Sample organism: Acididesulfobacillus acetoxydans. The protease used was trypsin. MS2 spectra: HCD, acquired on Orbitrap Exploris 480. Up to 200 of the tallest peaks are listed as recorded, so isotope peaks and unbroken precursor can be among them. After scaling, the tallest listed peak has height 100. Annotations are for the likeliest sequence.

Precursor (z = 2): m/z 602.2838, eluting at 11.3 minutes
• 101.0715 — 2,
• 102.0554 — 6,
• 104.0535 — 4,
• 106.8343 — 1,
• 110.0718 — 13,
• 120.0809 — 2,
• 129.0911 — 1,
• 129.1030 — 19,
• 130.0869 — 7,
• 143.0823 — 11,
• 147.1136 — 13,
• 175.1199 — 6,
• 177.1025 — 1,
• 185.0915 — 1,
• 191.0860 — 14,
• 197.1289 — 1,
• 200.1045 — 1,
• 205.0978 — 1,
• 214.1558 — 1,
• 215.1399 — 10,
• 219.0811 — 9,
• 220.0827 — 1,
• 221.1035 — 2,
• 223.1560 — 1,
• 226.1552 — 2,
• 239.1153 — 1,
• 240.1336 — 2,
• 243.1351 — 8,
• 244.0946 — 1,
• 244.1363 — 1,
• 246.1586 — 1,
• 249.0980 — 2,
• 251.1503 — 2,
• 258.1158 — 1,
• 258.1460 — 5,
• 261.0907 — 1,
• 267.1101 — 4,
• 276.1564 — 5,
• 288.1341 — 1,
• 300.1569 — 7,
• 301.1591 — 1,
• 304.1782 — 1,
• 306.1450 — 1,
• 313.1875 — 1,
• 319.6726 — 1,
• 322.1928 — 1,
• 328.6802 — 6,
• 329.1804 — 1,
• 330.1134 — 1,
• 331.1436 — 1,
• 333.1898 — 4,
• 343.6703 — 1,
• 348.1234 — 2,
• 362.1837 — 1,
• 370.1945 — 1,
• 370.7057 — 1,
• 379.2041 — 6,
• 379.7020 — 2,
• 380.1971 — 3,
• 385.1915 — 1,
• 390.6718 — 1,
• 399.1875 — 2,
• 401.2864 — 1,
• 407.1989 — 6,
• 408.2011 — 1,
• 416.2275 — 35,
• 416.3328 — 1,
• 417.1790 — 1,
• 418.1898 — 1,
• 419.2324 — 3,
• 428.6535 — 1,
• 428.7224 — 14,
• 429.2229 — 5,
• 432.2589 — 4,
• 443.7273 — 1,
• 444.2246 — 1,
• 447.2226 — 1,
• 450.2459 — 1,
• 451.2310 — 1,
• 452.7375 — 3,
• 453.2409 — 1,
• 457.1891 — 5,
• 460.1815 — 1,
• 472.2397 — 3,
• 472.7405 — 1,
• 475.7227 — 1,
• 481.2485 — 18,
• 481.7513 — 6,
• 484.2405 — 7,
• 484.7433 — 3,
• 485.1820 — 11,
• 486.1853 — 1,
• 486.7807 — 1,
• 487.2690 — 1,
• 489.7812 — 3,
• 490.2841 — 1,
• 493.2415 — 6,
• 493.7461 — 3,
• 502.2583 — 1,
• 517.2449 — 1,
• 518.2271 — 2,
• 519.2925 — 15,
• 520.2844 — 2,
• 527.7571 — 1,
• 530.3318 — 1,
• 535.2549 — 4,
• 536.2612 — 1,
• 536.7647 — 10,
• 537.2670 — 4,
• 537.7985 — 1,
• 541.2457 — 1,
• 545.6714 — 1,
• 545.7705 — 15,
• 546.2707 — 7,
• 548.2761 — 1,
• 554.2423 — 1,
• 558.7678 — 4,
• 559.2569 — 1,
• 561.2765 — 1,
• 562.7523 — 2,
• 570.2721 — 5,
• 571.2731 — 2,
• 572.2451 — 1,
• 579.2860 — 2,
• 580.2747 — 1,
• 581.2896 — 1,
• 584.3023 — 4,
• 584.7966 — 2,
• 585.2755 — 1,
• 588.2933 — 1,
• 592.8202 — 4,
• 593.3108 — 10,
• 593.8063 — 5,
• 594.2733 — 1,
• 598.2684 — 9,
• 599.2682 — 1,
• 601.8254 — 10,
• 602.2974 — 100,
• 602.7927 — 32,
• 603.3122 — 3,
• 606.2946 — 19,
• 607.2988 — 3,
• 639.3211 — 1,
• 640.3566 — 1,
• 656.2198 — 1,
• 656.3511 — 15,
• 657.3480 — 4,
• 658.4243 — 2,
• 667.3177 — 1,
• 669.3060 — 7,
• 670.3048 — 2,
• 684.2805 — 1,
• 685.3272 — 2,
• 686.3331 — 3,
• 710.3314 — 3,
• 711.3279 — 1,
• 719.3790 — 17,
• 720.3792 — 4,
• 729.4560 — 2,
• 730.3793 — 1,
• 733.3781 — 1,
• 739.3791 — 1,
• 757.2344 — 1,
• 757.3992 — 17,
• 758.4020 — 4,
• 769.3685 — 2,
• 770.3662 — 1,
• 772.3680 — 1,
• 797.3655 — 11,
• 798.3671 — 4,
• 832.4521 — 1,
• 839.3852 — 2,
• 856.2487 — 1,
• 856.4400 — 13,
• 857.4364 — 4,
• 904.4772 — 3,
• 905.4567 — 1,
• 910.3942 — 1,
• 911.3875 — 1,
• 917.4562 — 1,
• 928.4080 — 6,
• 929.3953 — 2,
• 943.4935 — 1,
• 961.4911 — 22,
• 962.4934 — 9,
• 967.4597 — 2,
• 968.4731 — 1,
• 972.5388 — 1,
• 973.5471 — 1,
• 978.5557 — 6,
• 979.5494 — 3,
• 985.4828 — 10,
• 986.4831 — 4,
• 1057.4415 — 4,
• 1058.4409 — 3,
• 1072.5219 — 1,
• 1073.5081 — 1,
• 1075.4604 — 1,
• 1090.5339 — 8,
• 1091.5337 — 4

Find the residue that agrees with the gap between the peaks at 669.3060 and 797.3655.
Taking the difference yields 128.0595, in agreement with glutamine (Q), residue mass 128.0586.

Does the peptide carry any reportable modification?
No, none to report.

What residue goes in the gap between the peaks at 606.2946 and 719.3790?
That is a gap of 113.0844, so it matches leucine or isoleucine (L/I) (residue mass 113.0841).

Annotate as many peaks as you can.
101.0715 imm(Q), 102.0554 imm(E), 104.0535 imm(M), 110.0718 imm(H), 129.1030 y1-H2O, 130.0869 y1-NH3, 147.1136 y1, 191.0860 a2, 219.0811 b2, 220.0827 b2 iso1, 258.1460 y2-H2O, 276.1564 y2, 313.1875 LAQ internal, 330.1134 b3-H2O, 331.1436 AQM internal, 348.1234 b3, 362.1837 EHL-H2O internal, 380.1971 EHL internal, 390.6718 b7-NH3^2+, 399.1875 b7^2+, 407.1989 y3, 408.2011 y3 iso1, 428.7224 y7^2+, 429.2229 y7^2+ iso1, 450.2459 HLAQ internal, 451.2310 EHLA internal, 457.1891 a4, 484.2405 y8-H2O^2+, 484.7433 y8-H2O^2+ iso1, 485.1820 b4, 486.1853 b4 iso1, 493.2415 y8^2+, 493.7461 y8^2+ iso1, 517.2449 y4-H2O, 518.2271 y4-NH3, 535.2549 y4, 536.2612 y4 iso1, 558.7678 y9^2+, 570.2721 a5, 571.2731 a5 iso1, 598.2684 b5, 599.2682 b5 iso1, 606.2946 y5, 607.2988 y5 iso1, 669.3060 b6, 670.3048 b6 iso1, 719.3790 y6, 720.3792 y6 iso1, 769.3685 a7, 770.3662 a7 iso1, 797.3655 b7, 798.3671 b7 iso1, 856.4400 y7, 857.4364 y7 iso1, 910.3942 b8-H2O, 911.3875 b8-NH3, 928.4080 b8, 985.4828 y8, 986.4831 y8 iso1, 1057.4415 b9, 1058.4409 b9 iso1

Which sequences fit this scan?
SMEHLAQMEK
Confidence: firm
Looks chimeric with: IEGFTHSVSAR/2 at m/z 602.31, with 175.1199 y1, 243.1351 b2, 246.1586 y2, 300.1569 b3, 333.1898 y3, 432.2589 y4, 447.2226 b4, 519.2925 y5, 548.2761 b5, 656.3511 y6, 757.3992 y7, 772.3680 b7, 961.4911 y9, 1090.5339 y10